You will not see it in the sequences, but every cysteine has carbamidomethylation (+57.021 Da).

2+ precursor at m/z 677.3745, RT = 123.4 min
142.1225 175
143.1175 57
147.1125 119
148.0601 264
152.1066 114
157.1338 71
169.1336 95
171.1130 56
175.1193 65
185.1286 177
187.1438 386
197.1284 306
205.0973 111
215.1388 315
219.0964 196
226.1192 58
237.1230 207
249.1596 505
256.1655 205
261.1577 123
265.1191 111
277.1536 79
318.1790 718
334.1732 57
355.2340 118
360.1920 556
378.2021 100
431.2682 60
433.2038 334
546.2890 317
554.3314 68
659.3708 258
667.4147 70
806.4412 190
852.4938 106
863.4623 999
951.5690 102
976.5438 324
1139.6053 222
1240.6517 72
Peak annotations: y1 +K 147.1125, y2 +N 261.1577, y3 +G 318.1790, y4 +D 433.2038, y5 +L 546.2890, y6 +L 659.3708, y7 +F 806.4412, y8 +G 863.4623, y9 +I 976.5438, y10 +Y 1139.6053, y11 +T 1240.6517, b2 +LT 215.1388, b3 +Y 378.2021, b2-H2O 197.1284, b3-H2O 360.1920, a2 187.1438, internal IG-CO 143.1175, internal IG 171.1130, internal GF 205.0973, internal TY-CO 237.1230, internal YI-CO 249.1596, internal TY 265.1191, internal YI 277.1536, internal YIG 334.1732, internal IGFL 431.2682
Suggested sequence: LTYIGFLLDGNK (firm)
Modifications: none
Calculated monoisotopic mass: 1352.7340 Da
Mass error: +0.3 ppm
Protein match: Thioredoxin (Rmet_2636, Q1LK13)
Protein positions: 148-159
Protein's organism: Cupriavidus metallidurans
Residues whose order the peaks leave open: none
Probably co-isolated: IAAVIGAAANVIAAE/2 at m/z 677.39, with y1 148.0601, b2 185.1286, y2 219.0964, b3 256.1655, b4 355.2340, b8 667.4147, b10 852.4938

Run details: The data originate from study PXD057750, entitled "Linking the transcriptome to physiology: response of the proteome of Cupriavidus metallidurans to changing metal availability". The sample material stems from Cupriavidus metallidurans CH34. Enzyme: trypsin. Note that the data were acquired on Orbitrap Exploris 480 with HCD fragmentation.